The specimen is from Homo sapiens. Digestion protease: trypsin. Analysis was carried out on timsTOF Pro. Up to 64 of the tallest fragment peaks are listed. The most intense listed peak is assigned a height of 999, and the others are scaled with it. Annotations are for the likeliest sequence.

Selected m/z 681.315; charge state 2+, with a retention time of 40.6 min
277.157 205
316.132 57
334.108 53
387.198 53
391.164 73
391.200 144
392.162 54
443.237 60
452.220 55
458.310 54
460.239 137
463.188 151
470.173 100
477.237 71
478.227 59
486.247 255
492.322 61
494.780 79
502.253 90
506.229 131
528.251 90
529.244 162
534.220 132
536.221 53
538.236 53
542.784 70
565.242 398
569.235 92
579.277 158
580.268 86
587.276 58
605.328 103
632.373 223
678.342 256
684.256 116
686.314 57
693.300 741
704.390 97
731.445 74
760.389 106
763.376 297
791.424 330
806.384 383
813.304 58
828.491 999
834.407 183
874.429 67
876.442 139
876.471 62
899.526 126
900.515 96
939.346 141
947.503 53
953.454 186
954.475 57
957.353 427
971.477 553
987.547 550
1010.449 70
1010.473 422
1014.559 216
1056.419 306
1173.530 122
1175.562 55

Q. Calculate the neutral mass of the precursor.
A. By the relation M = (m/z − 1.00728) × 2, M is 1360.615 Da.

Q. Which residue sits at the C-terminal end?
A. Arginine [R].

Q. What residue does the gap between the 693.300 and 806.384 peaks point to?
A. The residue mass of leucine or isoleucine (L/I) is 113.084, which matches the gap of 113.084.

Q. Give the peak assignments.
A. 391.20 -> y3, 565.24 -> y4, 693.30 -> y5, 806.38 -> y6, 953.45 -> y7, 477.24 -> y7^2, 1010.47 -> y8, 1173.53 -> y9, 587.28 -> y9^2, 391.16 -> b4-H2O, 538.24 -> b5-H2O

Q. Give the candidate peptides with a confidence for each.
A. TSYGFIQC(+71.04)SER
Posterior probability: 99%
Next best: none

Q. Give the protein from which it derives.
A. Cold shock domain-containing protein E1 (CSDE1, O75534), residues 35 to 45.

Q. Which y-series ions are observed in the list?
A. y3, y4, y5, y6, y7, y8 and y9.

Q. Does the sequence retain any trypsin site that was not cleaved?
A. No site was missed.